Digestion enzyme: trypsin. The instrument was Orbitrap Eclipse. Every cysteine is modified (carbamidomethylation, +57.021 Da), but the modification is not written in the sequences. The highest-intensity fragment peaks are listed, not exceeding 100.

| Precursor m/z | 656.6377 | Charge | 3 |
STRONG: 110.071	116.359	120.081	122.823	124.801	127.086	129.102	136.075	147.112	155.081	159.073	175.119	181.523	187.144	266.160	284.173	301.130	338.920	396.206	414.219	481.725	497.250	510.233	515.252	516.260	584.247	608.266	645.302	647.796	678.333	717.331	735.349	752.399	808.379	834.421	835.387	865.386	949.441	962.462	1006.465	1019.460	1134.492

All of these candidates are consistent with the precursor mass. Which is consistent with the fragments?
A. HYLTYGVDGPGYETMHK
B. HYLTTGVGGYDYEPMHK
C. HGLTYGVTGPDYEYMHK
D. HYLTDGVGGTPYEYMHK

A, sequence HYLTYGVDGPGYETMHK.

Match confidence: 99%
Annotated peaks: imm. H (110.071); internal GP-CO (127.086); y1-H2O (129.102); imm. Y (136.075); y1 (147.112); internal GP (155.081); y2-H2O (266.160); y2 (284.173); b2 (301.130); b3-H2O (396.206); b3 (414.219); y8++ (481.725); b4-H2O (497.250); y9++ (510.233); y4 (516.260); y5 (645.302); b5 (678.333); b6-H2O (717.331); b6 (735.349); y6 (808.379); b7 (834.421); y7 (865.386); b8 (949.441); b9 (1006.465); y9 (1019.460); y10 (1134.492)